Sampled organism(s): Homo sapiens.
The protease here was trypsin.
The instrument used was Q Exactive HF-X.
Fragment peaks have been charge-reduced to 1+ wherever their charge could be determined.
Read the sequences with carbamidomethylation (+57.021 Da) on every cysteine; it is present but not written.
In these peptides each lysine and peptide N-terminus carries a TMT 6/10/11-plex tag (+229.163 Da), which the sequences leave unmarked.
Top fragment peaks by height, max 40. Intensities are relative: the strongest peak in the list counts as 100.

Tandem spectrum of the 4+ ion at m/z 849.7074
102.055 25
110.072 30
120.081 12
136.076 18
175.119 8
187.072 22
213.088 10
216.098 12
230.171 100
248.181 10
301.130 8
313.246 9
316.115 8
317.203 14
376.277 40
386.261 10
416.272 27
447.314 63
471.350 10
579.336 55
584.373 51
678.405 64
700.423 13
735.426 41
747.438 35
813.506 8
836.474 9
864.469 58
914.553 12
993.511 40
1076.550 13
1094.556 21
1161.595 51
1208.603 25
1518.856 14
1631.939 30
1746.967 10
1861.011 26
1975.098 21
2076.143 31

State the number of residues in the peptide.
24 residues in total.

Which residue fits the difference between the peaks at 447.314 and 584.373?
The residue matching the gap of 137.059 is histidine (H), residue mass 137.059.

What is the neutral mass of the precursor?
3394.800 Da, where the mass equals 4 times (m/z − 1.00728).

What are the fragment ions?
102.055 immonium E, 110.072 immonium H, 136.076 immonium Y, 187.072 internal-GE, 216.098 internal-TN, 230.171 cleaved tag, 301.130 internal-YH, 316.115 internal-GEE, 317.203 b1, 376.277 y1, 416.272 b2, 447.314 y2, 471.350 internal-LK, 579.336 b3, 584.373 y3, 678.405 b4, 700.423 internal-NDLK, 735.426 b5, 747.438 y4, 836.474 a6, 864.469 b6, 993.511 b7, 1076.550 b8-H2O, 1094.556 b8, 1161.595 y8, 1208.603 b9, 1518.856 y9, 1631.939 y10, 1746.967 y11, 1861.011 y12

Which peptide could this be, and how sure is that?
SVYVGEETNITLNDLKPAMDYHAK
Certainty: 99%

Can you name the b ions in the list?
b1, b2, b3, b4, b5, b6, b7, b8 and b9.